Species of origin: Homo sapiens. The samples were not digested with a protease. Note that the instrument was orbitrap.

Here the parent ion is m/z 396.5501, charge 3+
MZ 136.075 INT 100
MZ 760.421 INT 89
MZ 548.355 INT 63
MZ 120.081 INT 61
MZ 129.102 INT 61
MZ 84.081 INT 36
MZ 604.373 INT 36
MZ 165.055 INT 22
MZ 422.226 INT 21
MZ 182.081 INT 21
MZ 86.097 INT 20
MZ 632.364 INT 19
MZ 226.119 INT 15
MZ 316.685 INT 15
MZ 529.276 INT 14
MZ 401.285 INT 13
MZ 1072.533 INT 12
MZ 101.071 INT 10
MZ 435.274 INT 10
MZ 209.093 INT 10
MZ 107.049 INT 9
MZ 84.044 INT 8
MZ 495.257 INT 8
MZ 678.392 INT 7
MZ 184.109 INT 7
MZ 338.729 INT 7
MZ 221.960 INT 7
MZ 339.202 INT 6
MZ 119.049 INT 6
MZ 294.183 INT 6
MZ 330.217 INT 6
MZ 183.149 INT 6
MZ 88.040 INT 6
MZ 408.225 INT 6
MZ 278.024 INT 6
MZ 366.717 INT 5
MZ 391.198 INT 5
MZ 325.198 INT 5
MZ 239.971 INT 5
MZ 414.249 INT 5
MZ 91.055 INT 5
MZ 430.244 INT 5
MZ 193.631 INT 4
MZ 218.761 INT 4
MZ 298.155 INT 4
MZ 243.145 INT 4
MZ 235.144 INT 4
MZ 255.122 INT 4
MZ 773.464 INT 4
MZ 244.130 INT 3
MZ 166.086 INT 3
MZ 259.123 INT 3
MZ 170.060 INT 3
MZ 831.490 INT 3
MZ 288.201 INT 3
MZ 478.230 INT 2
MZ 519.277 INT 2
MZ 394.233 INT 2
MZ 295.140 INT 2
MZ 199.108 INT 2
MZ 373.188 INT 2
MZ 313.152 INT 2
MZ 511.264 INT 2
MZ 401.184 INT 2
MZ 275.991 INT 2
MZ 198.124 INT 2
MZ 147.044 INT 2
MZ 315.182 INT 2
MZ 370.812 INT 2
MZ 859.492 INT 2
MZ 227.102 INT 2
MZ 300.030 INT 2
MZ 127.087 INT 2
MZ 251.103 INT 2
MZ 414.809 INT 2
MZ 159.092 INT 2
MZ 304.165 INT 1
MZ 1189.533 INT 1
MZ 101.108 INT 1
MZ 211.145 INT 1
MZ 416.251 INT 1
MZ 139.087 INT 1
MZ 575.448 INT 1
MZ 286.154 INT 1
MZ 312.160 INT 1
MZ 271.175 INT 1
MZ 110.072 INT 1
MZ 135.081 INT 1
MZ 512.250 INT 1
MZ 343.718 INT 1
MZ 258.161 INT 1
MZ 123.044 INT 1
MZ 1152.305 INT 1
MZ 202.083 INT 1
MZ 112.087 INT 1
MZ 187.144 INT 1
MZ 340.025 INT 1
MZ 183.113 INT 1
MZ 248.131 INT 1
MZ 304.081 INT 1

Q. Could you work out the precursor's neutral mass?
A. 1186.628 Da, i.e. (m/z − 1.00728) × 3.

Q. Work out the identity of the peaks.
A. {"y1": 182.081, "b3": 422.226, "b4": 519.277, "b5": 632.364, "b5^2": 316.685, "b6": 760.421, "b7": 859.492, "b7^2": 430.244, "a3": 394.233, "a7": 831.490, "internal PIQ": 339.202, "Q-NH3 immonium": 84.044, "L/I immonium": 86.097, "Q immonium": 101.071, "H immonium": 110.072, "R-NH3 immonium": 112.087, "F immonium": 120.081, "Y immonium": 136.075}

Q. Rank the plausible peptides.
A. RQHPIQVFY
Est. probability: 0.99
Probable second peptide in the scan: KWVDYSNKF [z=3] - y1 166.086, y2 294.183, b2 315.182, y3 408.225, b3 414.249, y4 495.257, b4 529.276